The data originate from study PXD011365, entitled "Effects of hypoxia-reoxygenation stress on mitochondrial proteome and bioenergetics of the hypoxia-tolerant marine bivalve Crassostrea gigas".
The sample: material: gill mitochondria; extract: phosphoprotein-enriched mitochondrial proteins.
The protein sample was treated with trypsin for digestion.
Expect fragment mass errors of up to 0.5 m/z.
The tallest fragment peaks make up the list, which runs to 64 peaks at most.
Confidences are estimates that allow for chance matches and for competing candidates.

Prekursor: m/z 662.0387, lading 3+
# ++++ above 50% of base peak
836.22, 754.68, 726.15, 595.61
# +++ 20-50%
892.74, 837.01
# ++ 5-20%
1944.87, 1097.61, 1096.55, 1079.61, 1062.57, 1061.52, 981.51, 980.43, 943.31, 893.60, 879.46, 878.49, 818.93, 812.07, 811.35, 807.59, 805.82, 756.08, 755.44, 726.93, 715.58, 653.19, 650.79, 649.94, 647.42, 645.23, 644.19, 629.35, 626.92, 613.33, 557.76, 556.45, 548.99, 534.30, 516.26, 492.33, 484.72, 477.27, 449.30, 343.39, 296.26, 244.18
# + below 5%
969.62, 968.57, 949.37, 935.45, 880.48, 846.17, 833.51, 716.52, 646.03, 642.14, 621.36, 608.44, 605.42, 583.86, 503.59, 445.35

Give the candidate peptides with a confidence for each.
VTLYGPTNVAPIIYHVAR (very strong, 99%)

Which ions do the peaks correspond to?
296.26 b3-H2O, 449.30 a4, 477.27 b4, 503.59 y14³⁺, 516.26 b5-H2O, 534.30 b5, 557.76 b11²⁺ or y15³⁺, 595.61 y16³⁺, 613.33 b6-H2O, 626.92 y11²⁺, 629.35 y17³⁺, 726.15 y13²⁺, 754.68 y14²⁺, 811.35 b15-H2O²⁺, 836.22 y15²⁺, 892.74 y16²⁺, 943.31 y17²⁺, 968.57 y8, 1096.55 b11-NH3, 1097.61 b11-NH3 iso1

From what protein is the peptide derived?
Copine-3 (A0A8W8K425), residues 400 to 417; the same sequence is also encoded elsewhere (other genes: 3).

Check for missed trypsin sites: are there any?
There are none.

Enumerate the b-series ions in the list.
b4 and b5.

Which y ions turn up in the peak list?
y8, y11, y13, y14, y15, y16 and y17.